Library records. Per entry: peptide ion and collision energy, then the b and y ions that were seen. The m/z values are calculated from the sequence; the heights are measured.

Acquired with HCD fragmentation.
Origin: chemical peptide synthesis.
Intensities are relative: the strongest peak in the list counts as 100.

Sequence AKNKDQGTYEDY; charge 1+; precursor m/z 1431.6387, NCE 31
200.139		61.33 b2
314.182		45.34 b3
442.277		60.01 b4
557.304		97.31 b5
685.363		100.00 b6
742.384		45.34 b7
843.432		60.01 b8
875.342		32.01 y7
1006.495		66.65 b9
1232.507		26.66 y10
1250.565		64.01 b11

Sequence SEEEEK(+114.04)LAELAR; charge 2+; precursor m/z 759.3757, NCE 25
175.119		26.00 y1
217.082		38.99 b2
246.156		33.01 y2
346.124		28.00 b3
359.240		43.99 y3
457.775		4.00 y7^2
475.167		21.00 b4
488.283		58.98 y4
522.296		8.00 y8^2
559.320		100.00 y5
586.817		18.99 y9^2
604.210		18.01 b5
651.338		75.00 y10^2
672.404		93.99 y6
715.860		8.00 y11^2
846.348		31.01 b6
914.542		54.98 y7
959.432		33.01 b7
1030.469		25.00 b8
1043.584		43.99 y8
1159.511		14.00 b9
1172.627		34.01 y9
1272.595		12.00 b10
1301.670		16.00 y10
1343.633		12.00 b11

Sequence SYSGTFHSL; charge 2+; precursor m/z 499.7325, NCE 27
110.071		1.00 Imm-H
219.134		2.00 y2
251.103		30.00 b2
338.135		5.00 b3
356.193		10.00 y3
374.685		1.00 y7^2
456.217		2.00 y8^2
503.261		5.00 y4
604.309		4.00 y5
661.330		17.00 y6
748.362		100.00 y7
911.426		1.00 y8

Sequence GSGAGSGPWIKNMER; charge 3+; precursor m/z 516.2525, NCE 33
145.061		22.00 b2
175.119		18.99 y1
202.082		10.00 b3
273.119		7.00 b4
304.162		5.00 y2
330.141		1.00 b5
339.174		5.00 y5^2
395.716		2.00 y6^2
435.202		5.00 y3
488.755		4.00 y7^2
537.282		31.01 y8^2
549.245		30.00 y4
565.792		37.99 y9^2
609.308		27.00 y10^2
637.819		100.00 y11^2
673.338		27.00 y12^2
677.340		50.00 y5
701.848		46.00 y13^2
790.424		22.00 y6
976.503		9.00 y7
1073.556		7.00 y8
1130.578		4.00 y9

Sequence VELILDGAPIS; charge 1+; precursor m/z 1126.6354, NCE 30
219.134		4.00 y2
229.118		50.98 b2
316.187		72.02 y3
342.202		100.00 b3
387.224		8.00 y4
455.286		40.99 b4
568.370		5.00 b5
672.356		3.00 y7
683.397		4.00 b6
740.419		5.00 b7
811.456		10.00 b8
908.509		2.00 b9

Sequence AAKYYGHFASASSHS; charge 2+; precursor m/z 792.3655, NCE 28
143.081		4.00 b2
243.109		66.02 y2
271.176		35.01 b3
330.141		23.00 y3
417.173		27.00 y4
434.240		93.99 b4
465.707		4.00 y9^2
488.210		18.99 y5
494.218		2.00 y10^2
575.242		37.99 y6
575.749		6.00 y11^2
597.303		45.00 b5
646.279		40.99 y7
654.325		16.00 b6
657.281		39.99 y12^2
671.315		5.00 b13^2
721.328		100.00 y13^2
739.844		91.02 b14^2
756.847		25.00 y14^2
791.383		41.99 b7
793.348		56.98 y8
930.406		37.01 y9
938.452		30.00 b8
987.428		89.99 y10
1009.489		22.00 b9
1096.521		10.00 b10
1150.491		99.02 y11
1167.558		20.00 b11
1254.590		12.00 b12
1313.555		64.01 y12
1341.622		31.01 b13

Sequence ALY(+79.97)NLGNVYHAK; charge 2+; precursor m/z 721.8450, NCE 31
147.113		6.00 y1
185.128		27.00 b2
218.150		16.00 y2
355.209		33.01 y3
428.158		37.01 b3
518.272		30.00 y4
542.201		29.00 b4
613.274		2.00 b10^2
617.341		12.00 y5
629.784		16.00 y10^2
655.285		17.00 b5
686.326		10.00 y11^2
731.383		13.00 y6
788.405		100.00 y7
826.349		3.00 b7
901.489		28.00 y8
925.418		6.00 b8
1015.532		32.01 y9
1088.481		2.00 b9
1225.540		4.00 b10
1258.562		26.00 y10
1296.577		2.00 b11

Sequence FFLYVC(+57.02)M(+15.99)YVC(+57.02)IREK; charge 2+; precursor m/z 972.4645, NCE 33
147.113		4.00 y1
295.144		100.00 b2
408.228		46.00 b3
432.257		17.00 y3
545.341		9.00 y4
571.292		8.00 b4
637.788		4.00 y9^2
670.360		4.00 b5
687.322		7.00 y10^2
705.371		30.00 y5
768.854		7.00 y11^2
804.440		16.00 y6
825.396		9.00 y12^2
967.503		17.00 y7
1114.538		11.00 y8
1274.569		37.99 y9
1373.637		21.00 y10
1536.701		17.00 y11
1649.785		6.00 y12

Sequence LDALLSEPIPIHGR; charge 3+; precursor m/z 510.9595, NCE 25
229.118		37.99 b2
232.140		5.00 y2
290.172		37.99 y5^2
300.155		50.00 b3
369.199		9.00 y3
395.240		45.00 y7^2
413.239		24.00 b4
459.761		6.00 y8^2
482.283		4.00 y4
503.277		36.01 y9^2
526.324		8.00 b5
559.819		60.99 y10^2
579.336		100.00 y5
613.356		1.00 b6
616.362		18.01 y11^2
651.880		29.00 y12^2
692.420		4.00 y6
709.394		17.00 y13^2
742.398		10.00 b7
789.473		48.00 y7
839.451		4.00 b8
918.516		5.00 y8
952.535		1.00 b9
1005.548		11.00 y9
1118.632		2.00 y10